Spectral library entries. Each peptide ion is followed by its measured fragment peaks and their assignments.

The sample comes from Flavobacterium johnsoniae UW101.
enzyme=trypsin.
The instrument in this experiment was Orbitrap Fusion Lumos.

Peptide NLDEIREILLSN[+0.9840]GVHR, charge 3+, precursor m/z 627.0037
155.12 10
175.12 30 y1
183.11 14 int LS-H2O
199.18 5
200.14 71 a2
201.12 5 int LS
211.11 4 b2-NH3
228.13 16 b2
245.08 5 int DE
252.14 5
292.15 6 y5 2+
295.15 8 y2-NH3
312.18 8 y2
335.67 5 y6 2+
435.72 6 b7 2+
451.24 5 y4-NH3
468.27 80 y4
478.26 7
537.29 4
565.28 5
566.27 6 y5-NH3
583.29 42 y5
643.30 9
647.86 4 y11 2+
652.31 8 y6-H2O
653.30 5 y6-NH3
670.32 100 y6
704.40 17 y12 2+
728.39 10
741.39 5 b6
754.44 4
756.38 10
759.92 5 y13-H2O 2+
760.42 5 y13-NH3 2+
765.40 5 y7-H2O
766.38 4 y7-NH3
768.92 16 y13 2+
783.41 36 y7
817.43 8 y14-H2O 2+
817.93 10 y14-NH3 2+
826.44 66 y14 2+
842.43 7 a7
853.40 7 b7-NH3
869.47 12
870.43 34 b7
879.46 5 y8-NH3
882.98 8 y15 2+
887.97 12
896.49 19 y8
940.54 4
955.52 13 a8
966.48 9 b8-NH3
982.54 9
983.51 39 b8
992.54 5
1009.57 4 y9
1051.57 5
1062.54 3
1068.60 14 a9
1079.57 9 b9-NH3
1096.59 39 b9
1138.61 5 y10
1184.61 18
1209.68 5 b10
Probability correct: 0.99